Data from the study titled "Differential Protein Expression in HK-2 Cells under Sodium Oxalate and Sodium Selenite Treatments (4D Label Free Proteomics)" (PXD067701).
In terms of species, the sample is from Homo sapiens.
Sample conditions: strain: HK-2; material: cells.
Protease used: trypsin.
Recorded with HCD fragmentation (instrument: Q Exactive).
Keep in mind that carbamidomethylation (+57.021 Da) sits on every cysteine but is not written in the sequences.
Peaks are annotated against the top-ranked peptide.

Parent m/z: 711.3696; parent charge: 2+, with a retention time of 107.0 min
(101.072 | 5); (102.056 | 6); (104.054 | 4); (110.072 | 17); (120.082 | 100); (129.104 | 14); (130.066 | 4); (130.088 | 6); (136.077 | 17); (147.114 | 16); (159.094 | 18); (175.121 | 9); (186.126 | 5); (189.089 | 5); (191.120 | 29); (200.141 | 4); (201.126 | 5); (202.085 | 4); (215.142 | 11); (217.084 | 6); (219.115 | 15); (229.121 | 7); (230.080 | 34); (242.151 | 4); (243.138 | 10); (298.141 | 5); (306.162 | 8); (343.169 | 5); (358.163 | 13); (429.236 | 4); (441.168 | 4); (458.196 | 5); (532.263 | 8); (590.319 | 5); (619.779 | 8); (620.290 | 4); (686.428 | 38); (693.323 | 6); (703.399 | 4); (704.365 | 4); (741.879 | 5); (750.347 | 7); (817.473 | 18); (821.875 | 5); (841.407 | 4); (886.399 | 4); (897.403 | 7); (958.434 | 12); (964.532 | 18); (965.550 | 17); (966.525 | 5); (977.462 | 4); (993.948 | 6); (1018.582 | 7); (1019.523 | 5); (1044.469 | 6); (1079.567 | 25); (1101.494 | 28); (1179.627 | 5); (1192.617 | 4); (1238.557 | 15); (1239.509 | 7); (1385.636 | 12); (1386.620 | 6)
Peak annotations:
- 104.054: imm. M
- 120.082: imm. F
- 175.121: y1
- 202.085: a2
- 230.080: b2
- 343.169: b3
- 441.168: b4-NH3
- 458.196: b4
- 686.428: y6
- 817.473: y7
- 964.532: y8
- 1079.567: y9
Peptide: DNIDFMPTILSR
How sure: 99%
Modified residues: none
Chemical formula: C62H100N16O20S
Theoretical neutral mass: 1420.7021 Da
Precursor error: +15.9 ppm
Matched intensity: 37%
Organism: Homo sapiens
Specificity: one end was not made by the enzyme
Stretches of unproven order: D1-N2, P7-S11